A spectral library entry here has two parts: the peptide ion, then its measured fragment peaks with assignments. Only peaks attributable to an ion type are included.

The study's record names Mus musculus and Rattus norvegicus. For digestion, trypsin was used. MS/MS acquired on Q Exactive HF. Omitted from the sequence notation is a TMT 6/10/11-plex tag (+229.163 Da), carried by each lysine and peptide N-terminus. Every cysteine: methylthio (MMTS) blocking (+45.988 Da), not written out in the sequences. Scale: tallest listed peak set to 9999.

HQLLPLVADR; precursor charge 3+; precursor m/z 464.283
(110.0709; 1723) = imm(H)
(158.0915; 1333) = y1-17
(175.1180; 5126) = y1
(183.1482; 3029) = int. LP-28
(184.1173; 965) = b1^2
(211.1426; 2707) = int. LP
(230.1688; 9999) = cleaved tag
(248.1459; 4440) = b2^2
(304.6876; 2146) = b3^2
(310.2108; 870) = int. PLV
(339.2321; 1952) = a1
(361.1807; 790) = y3
(367.2269; 6381) = b1
(460.2489; 2417) = y4
(467.2906; 856) = a2
(495.2847; 5439) = b2
(573.3311; 1560) = y5
(580.3738; 766) = a3
(608.3689; 2595) = b3
(670.3846; 7729) = y6
(721.4521; 774) = b4
Estimated probability: 99%

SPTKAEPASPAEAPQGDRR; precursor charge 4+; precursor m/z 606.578
(112.0863; 1444) = imm(R-17)
(141.1014; 1932) = int. PA-28
(158.0915; 1546) = y1-17
(166.1126; 5033) = y2^2
(169.0959; 1739) = int. PA
(175.1179; 6540) = y1
(226.1173; 1105) = int. PQ
(230.1685; 9999) = cleaved tag
(298.1377; 1445) = int. AEP
(317.2006; 2349) = b1
(331.2168; 1737) = y2
(364.6916; 1080) = y6^2
(400.2095; 4241) = y7^2
(436.7815; 2311) = b4^2
(472.3004; 1251) = b5^2
(536.8216; 4194) = b6^2
(602.3267; 1372) = precursor-17^4
(620.8665; 1172) = b8^2
(655.3745; 1291) = b9-18^2
(664.3808; 2771) = b9^2
(812.9474; 2951) = b12^2
(848.4624; 1342) = b13^2
Estimated probability: 99%

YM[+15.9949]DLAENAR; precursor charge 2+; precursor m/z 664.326
(112.0863; 213) = imm(R-17)
(136.0749; 444) = imm(Y)
(158.0914; 678) = y1-17
(175.1178; 1050) = y1
(229.1281; 217) = y2-17
(230.1686; 2286) = cleaved tag
(343.1701; 274) = y3-17
(360.1964; 509) = y3
(365.2358; 1570) = a1
(393.2310; 359) = b1
(591.2940; 1565) = b3-64
(632.3259; 9999) = precursor-64^2
(655.2920; 261) = b3
(673.3588; 832) = y6
(704.3792; 276) = b4-64
(775.4153; 233) = b5-64
(788.3866; 211) = y7
(871.4202; 341) = y8-64
(904.4540; 246) = b6-64
Estimated probability: 99%

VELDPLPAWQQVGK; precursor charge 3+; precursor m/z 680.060
(141.1013; 1456) = int. PA-28
(159.0906; 7480) = imm(W)
(169.0960; 1763) = int. PA
(230.1685; 6118) = cleaved tag
(257.1223; 519) = int. QQ
(301.2415; 1977) = a1
(315.1429; 1215) = int. WQ
(329.2361; 2580) = b1
(355.1741; 1139) = int. PAW
(376.2729; 1942) = y1
(430.2833; 1252) = a2
(433.2943; 9999) = y2
(458.2782; 4531) = b2
(483.2318; 1263) = int. PAWQ
(532.3620; 5014) = y3
(571.3613; 1911) = b3
(571.8268; 898) = y8^2
(611.2904; 722) = int. PAWQQ
(643.3946; 1036) = y4-17
(660.4197; 3318) = y4
(668.3767; 517) = b4-18
(686.3878; 9813) = b4
(771.4523; 1086) = y5-17
(783.4390; 2001) = b5
(788.4784; 1417) = y5
(868.5292; 1920) = a6
(896.5236; 8046) = b6
(1064.6132; 2783) = b8
(1142.6454; 604) = y8
(1250.6949; 521) = b9
Estimated probability: 99%

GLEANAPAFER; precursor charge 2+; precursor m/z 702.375
(120.0803; 3510) = imm(F)
(141.1014; 1593) = int. AP-28
(158.0913; 1324) = y1-17
(169.0963; 3087) = int. AP
(175.1181; 5167) = y1
(230.1689; 9999) = cleaved tag
(259.1950; 986) = a1
(287.1901; 2938) = b1
(316.1629; 913) = int. PAF
(372.2791; 2029) = a2
(400.2730; 2152) = b2
(434.1999; 990) = y3-17
(501.3178; 1469) = a3
(529.3156; 4194) = b3
(600.3522; 2526) = b4
(619.3163; 1629) = y5
(693.3693; 917) = precursor-18^2
(693.8644; 943) = precursor-17^2
(714.3939; 4668) = b5
(757.4352; 900) = a6
(785.4310; 4284) = b6
(875.4348; 1655) = y8
(953.5197; 1216) = b8
(1004.4716; 1125) = y9
(1229.6248; 1546) = b10
Estimated probability: 99%

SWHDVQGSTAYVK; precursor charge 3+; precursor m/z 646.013
(110.0708; 2663) = imm(H)
(136.0749; 1711) = imm(Y)
(230.1688; 9249) = cleaved tag
(253.0912; 1087) = int. HD
(289.2043; 1613) = a1
(317.2000; 3266) = b1
(320.6717; 2005) = b3^2
(376.2735; 6927) = y1
(378.1850; 9999) = b4^2
(427.7200; 2418) = b5^2
(475.3423; 4556) = y2
(482.7405; 632) = b6-18^2
(491.7473; 3182) = b6^2
(503.2788; 2382) = b2
(520.2592; 2347) = b7^2
(554.7695; 1688) = b8-18^2
(563.7731; 781) = b8^2
(638.4036; 5649) = y3
(640.3389; 994) = b3
(641.3083; 645) = b10-17^2
(709.4417; 5295) = y4
(755.3644; 4290) = b4
(810.4898; 1012) = y5
(854.4316; 2008) = b5
(954.5395; 2382) = y7
Estimated probability: 99%